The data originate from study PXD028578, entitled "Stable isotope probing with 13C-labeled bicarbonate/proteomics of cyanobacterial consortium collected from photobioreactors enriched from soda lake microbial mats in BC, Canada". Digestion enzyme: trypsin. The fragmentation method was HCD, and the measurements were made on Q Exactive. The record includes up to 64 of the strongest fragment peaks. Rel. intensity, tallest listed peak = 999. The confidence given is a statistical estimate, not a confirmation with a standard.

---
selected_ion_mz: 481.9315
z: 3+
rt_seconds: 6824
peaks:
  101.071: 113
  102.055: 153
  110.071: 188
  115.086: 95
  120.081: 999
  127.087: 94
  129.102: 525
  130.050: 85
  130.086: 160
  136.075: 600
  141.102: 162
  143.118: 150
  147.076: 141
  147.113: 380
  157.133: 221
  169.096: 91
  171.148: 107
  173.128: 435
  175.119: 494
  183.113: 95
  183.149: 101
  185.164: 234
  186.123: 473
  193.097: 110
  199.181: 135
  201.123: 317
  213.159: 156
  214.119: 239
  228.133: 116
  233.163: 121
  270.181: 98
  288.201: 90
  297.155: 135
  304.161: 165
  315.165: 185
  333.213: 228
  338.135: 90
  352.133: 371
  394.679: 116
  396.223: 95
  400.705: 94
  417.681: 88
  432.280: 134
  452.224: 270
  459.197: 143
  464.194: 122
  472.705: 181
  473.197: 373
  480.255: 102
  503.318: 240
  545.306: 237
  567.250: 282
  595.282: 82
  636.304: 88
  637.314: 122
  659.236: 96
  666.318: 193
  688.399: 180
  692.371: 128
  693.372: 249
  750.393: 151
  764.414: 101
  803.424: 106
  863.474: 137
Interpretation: NVTVNLDGQAVSVK, probability 0.99
Modified residues: none
Formula: C61H106N18O22
Theoretical neutral mass: 1442.7729 Da
Precursor mass error: -0.2 ppm
Explained intensity: 25%
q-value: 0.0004
Neutral mass: 1442.773 Da
Stretches of unproven order: N1-V2, V4-L6, G8-Q9, S12-V13
Fragment annotation: {"147.113": "y1", "333.213": "y3", "432.280": "y4", "503.318": "y5", "688.399": "y7", "803.424": "y8", "214.119": "b2", "315.165": "b3", "129.102": "y1-H2O", "130.086": "y1-NH3", "297.155": "b3-H2O", "396.223": "b4-H2O", "186.123": "a2", "101.071": "imm Q"}